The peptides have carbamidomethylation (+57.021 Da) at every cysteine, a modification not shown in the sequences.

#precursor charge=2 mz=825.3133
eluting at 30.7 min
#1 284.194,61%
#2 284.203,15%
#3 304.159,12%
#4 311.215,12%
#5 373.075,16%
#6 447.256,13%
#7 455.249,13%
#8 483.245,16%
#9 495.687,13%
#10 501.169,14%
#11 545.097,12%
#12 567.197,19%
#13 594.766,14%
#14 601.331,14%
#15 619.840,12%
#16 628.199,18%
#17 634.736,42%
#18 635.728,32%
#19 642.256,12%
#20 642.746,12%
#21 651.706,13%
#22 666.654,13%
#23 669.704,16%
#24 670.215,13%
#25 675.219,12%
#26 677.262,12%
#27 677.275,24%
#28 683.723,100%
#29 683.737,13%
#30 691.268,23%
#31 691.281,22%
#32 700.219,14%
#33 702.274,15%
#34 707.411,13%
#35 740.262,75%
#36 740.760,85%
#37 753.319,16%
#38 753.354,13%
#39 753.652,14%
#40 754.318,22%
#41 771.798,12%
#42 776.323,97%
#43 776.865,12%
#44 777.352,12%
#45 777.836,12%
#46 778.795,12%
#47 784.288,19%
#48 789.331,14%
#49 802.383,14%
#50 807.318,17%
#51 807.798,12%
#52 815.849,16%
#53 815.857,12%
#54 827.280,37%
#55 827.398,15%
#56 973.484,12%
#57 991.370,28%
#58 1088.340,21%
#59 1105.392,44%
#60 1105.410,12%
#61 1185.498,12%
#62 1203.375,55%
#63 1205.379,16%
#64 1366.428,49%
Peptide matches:
1) GLLYDS[Phospho]DEEDEER	very high
Mods: phosphorylation on S6; Matched intensity: 50%; Bond coverage: 6 of 12; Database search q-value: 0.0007; From protein: DNA replication licensing factor MCM2 (MCM2, P49736); Species: Homo sapiens
Matched peaks: y2 (304.159); y5 (677.275); y8 (1088.340); y9 (1203.375); y10 (1366.428); y10 2+ (683.723); y11 2+ (740.262); b3 (284.194); b4 (447.256); y8-H3PO4 2+ (495.687); y9-H3PO4 (1105.392); y10-H3PO4 2+ (634.736); y10-NH3 2+ (675.219); y11-H3PO4 2+ (691.268); parent-H3PO4 2+ (776.323); y11 2+ isotope (740.760)

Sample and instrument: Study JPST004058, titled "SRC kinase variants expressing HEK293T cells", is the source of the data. The sample was taken from Homo sapiens. Sample conditions: strain: HEK293T; material: cell lysate; extract: TiO2 phosphopeptide enrichment. Enzyme: trypsin.